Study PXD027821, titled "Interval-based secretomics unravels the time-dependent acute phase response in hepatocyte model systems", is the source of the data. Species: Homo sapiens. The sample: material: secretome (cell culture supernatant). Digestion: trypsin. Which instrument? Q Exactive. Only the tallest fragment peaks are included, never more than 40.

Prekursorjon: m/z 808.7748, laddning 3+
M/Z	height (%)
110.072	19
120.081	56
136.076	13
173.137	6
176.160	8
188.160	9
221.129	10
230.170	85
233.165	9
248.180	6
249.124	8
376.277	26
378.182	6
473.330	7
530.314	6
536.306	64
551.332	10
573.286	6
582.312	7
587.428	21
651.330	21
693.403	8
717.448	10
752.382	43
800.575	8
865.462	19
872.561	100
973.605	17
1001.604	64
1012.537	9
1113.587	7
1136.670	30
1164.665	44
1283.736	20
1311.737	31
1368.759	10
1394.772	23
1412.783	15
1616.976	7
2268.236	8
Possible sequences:
#1 [+229.1629]-K[+229.1629]IGDEYFTFITDC[+57.0215]K[+229.1629], confident
Mods: a TMT 6/10/11-plex tag on the N-terminus, a TMT 6/10/11-plex tag on K1, carbamidomethylation on C13 and a TMT 6/10/11-plex tag on K14
Calculated mass: 2423.3015 Da
Precursor mass error: +0.4 ppm
Intensity explained: 83%
Cleavages seen: 11 of 13
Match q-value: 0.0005
Protein's organism: Homo sapiens
Measured neutral mass: 2423.303 Da
Labelled peaks: {"b4": 872.561, "intact tag": 230.170, "y2": 536.306, "b5": 1001.604, "Imm-F": 120.081, "b6": 1164.665, "y4": 752.382, "b7": 1311.737, "a6": 1136.670, "y1": 376.277, "b8-18": 1394.772, "y3": 651.330, "b1": 587.428, "a7": 1283.736, "y5": 865.462, "a5": 973.605, "b8": 1412.783, "Imm-Y": 136.076, "int(FT-28)": 221.129, "y6": 1012.537, "int(FT)": 249.124, "y7": 1113.587}